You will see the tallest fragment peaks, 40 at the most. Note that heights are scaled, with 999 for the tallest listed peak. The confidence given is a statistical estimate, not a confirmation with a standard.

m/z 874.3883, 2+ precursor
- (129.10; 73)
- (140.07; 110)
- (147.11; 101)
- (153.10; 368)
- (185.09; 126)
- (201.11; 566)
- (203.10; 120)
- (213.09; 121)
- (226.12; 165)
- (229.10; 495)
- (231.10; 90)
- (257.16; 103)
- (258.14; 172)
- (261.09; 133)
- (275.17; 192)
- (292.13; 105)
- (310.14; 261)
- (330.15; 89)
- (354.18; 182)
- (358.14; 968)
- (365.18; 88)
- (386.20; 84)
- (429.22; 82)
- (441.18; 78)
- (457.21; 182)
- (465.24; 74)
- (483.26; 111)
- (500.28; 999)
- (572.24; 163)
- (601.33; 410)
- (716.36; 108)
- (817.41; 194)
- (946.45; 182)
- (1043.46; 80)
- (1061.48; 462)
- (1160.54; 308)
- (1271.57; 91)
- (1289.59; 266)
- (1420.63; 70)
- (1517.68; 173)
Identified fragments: y4 500.28, internal-PME 358.14, internal-PM-CO 201.11, internal-PM 229.10, y9 1061.48, y5 601.33, y10 1160.54, y11 1289.59, b3-H2O 310.14, y7 817.41, y2 275.17, internal-PQQ 354.18, y8 946.45, internal-PMEV 457.21, y13 1517.68, y2-NH3 258.14, internal-PQ 226.12, internal-PMEVD 572.24, internal-ME 261.09, b2-H2O 213.09, a2 203.10, y4-NH3 483.26, y6 716.36, y2-H2O 257.16, y1 147.11, y11-H2O 1271.57, b2 231.10, internal-TPM 330.15, y3-NH3 386.20, y9-H2O 1043.46, b4-H2O 441.18, y1-H2O 129.10, y12 1420.63
Call: ETPMEVDETDTPQQK
Chance of being right: 0.99
Modifications: none | Elemental formula: C71H114N18O31S | Error: +0.1 ppm | Cleavages seen: 12 of 14 | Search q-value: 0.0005 | Measured neutral mass: 1746.762 Da | Order not shown by the fragments: E1-T2, P12-Q13

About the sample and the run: Organisms in this study: Spodoptera frugiperda and Trichoplusia ni. Sample details: strain: Sf21; material: cells; extract: tryptic peptides, high pH reversed-phase prefractionated; method: MaxQuant Andromeda peak list, HCD FTMS. Enzymatic digestion was performed using trypsin. The peak lists were processed by MaxQuant, which moves fragments of known charge to their 1+ m/z.